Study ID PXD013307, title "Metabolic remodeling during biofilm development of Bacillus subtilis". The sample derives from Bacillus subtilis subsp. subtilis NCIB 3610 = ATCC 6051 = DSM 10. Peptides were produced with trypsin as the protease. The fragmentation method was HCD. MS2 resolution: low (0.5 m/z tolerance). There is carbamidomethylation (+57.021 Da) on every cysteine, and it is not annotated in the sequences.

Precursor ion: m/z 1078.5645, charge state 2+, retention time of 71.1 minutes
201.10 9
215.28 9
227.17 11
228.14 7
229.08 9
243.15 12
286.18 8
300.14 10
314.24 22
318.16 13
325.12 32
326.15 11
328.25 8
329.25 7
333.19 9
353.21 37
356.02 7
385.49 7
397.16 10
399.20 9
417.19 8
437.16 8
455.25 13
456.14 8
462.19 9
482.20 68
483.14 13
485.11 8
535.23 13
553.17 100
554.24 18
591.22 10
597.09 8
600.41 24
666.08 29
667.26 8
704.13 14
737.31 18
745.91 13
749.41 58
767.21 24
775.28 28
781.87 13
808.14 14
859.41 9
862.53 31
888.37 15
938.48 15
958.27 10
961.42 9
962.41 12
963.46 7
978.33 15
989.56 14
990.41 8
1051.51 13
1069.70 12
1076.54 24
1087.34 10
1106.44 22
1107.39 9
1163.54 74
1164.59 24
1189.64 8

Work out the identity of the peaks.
[(325.12, "a4"), (353.21, "b4"), (437.16, "y3"), (482.20, "b5"), (483.14, "b5 isotope"), (535.23, "b6-H2O"), (553.17, "b6"), (554.24, "b6 isotope"), (600.41, "y4"), (666.08, "b7"), (667.26, "b7 isotope"), (737.31, "y5"), (745.91, "y14++"), (749.41, "b8-H2O"), (767.21, "b8"), (808.14, "y6"), (862.53, "b9-H2O"), (961.42, "y8-NH3"), (978.33, "y8"), (1069.70, "precursor-H2O++"), (1106.44, "y10"), (1163.54, "y11"), (1164.59, "y11 isotope")]

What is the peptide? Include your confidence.
(-17.03)-QGALEAITIIGGAGLAHYFDR (confidence 99%)

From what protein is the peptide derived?
Toxin YwqJ (ywqJ, P96722), residues 385 to 405.